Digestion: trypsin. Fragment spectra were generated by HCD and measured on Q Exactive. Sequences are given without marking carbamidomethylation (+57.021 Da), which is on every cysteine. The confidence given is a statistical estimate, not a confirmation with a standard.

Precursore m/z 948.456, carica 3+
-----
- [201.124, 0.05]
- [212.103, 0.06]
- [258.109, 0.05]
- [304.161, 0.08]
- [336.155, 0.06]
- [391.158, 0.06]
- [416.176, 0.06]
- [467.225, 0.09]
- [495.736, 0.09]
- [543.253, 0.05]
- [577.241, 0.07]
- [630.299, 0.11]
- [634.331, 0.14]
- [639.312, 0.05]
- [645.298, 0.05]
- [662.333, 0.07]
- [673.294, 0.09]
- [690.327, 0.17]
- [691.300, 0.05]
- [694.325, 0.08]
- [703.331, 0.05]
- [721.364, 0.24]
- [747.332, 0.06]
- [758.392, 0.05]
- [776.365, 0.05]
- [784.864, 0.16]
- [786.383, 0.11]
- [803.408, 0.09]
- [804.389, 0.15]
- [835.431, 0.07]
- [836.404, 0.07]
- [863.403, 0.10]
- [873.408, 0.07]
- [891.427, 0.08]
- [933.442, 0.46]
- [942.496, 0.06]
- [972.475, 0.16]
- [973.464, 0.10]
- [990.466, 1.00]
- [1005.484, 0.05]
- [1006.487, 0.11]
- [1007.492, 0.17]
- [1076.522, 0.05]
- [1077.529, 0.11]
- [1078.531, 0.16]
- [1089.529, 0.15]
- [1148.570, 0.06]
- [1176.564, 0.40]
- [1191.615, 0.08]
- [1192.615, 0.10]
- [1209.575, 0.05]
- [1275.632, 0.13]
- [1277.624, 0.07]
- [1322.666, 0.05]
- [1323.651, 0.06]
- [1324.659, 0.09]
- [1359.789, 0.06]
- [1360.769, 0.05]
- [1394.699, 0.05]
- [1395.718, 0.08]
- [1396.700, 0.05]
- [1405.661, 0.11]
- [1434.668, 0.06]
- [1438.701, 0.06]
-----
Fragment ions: int LS = 201.124; int EQ = 258.109; int GTEQ = 416.176; y8++ = 467.225; y9++ = 495.736; y5 = 634.331; b6 = 645.298; y6 = 721.364; b7 = 758.392; y8 = 933.442; y9 = 990.466; y10 = 1089.529; y11 = 1176.564
Proposed peptide: PTQGNFLSLGTEQFFSVGPDSPTFNR
Probability correct: 90%
Formula: C128H187N33O41 | Calculated monoisotopic mass: 2842.3562 Da | Order not fixed by the main ion series: P1-F6, S8-F15, P19-D20, P22-R26